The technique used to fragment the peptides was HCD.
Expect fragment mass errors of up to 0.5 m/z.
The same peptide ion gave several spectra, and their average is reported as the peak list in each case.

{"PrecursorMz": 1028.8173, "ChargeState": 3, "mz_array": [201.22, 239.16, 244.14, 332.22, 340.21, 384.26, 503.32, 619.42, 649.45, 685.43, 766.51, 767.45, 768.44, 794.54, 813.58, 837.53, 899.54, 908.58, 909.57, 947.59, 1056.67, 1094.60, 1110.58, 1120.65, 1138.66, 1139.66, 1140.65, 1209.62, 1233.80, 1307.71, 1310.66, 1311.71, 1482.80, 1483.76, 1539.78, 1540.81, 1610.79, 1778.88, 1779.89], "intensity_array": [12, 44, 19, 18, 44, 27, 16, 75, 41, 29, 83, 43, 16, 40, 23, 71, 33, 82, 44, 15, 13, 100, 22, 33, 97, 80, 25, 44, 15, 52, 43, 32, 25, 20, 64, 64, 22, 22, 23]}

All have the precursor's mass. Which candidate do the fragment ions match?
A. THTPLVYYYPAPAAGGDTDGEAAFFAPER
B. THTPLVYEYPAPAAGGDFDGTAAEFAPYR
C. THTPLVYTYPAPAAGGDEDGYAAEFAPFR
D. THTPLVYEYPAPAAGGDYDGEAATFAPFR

Answer: A
b and y ions matched: 17 for A, 5 for B, 8 for C and 6 for D.

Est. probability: 99%
Peak assignments: y3²⁺ at 201.22, y5 at 619.42, y6 at 766.51, y7 at 837.53, y8 at 908.58, y10 at 1094.60, y11 at 1209.62, y12 at 1310.66, y14 at 1482.80, y15 at 1539.78, y16 at 1610.79, y18 at 1778.88, b2 at 239.16, b3 at 340.21, b6 at 649.45, b9 at 1138.66, b24²⁺ at 1233.80, b7-H2O at 794.54, b9-H2O at 1120.65, a8 at 947.59, a9 at 1110.58, y6 M+1 at 767.45, y8 M+1 at 909.57, b9 M+1 at 1139.66, y12 M+1 at 1311.71, y14 M+1 at 1483.76, y15 M+1 at 1540.81, y18 M+1 at 1779.89